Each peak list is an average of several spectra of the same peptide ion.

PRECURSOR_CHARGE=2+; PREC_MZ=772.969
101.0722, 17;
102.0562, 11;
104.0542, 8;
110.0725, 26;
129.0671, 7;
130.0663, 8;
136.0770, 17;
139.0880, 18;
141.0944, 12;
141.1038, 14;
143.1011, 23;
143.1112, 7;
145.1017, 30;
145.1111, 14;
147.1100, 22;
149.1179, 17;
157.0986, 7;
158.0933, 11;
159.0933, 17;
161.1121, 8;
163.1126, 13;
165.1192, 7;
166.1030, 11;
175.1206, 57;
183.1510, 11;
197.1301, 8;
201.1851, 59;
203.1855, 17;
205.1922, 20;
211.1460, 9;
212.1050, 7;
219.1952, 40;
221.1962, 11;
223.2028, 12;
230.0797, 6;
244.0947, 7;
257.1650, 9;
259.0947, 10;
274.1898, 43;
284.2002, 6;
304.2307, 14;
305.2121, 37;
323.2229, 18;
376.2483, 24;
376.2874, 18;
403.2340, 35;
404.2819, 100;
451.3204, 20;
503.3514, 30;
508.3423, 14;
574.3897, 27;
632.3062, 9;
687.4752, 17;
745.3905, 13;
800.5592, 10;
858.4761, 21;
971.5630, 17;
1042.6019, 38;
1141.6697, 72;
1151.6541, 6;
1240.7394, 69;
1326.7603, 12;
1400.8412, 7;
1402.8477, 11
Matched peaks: 404.2819 b1, 1141.6697 y10, 175.1206 y1, 274.1898 y2, 1042.6019 y9, 305.2121 cleaved tag, 403.2340 y3, 503.3514 b2, 574.3897 b3, 858.4761 y7, 376.2874 a1, 971.5630 y8, 687.4752 b4, 745.3905 y6, 158.0933 y1-NH3, 102.0562 immonium E, 800.5592 b5, 632.3062 y5, 257.1650 y2-NH3, 284.2002 internal-VAI, 230.0797 internal-ND
Suggested sequence: (itraq8)-VVAILLNDEVR (secure, 99%)
Theoretical neutral mass: 1543.9240 Da | Matched intensity: 45% | Protein match: Catalase HPII (katE, P21179) | Species: Escherichia coli | Residues the ladder does not order: N7-D8

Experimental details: In terms of species, the sample is from Escherichia coli. Method used for fragmentation: HCD.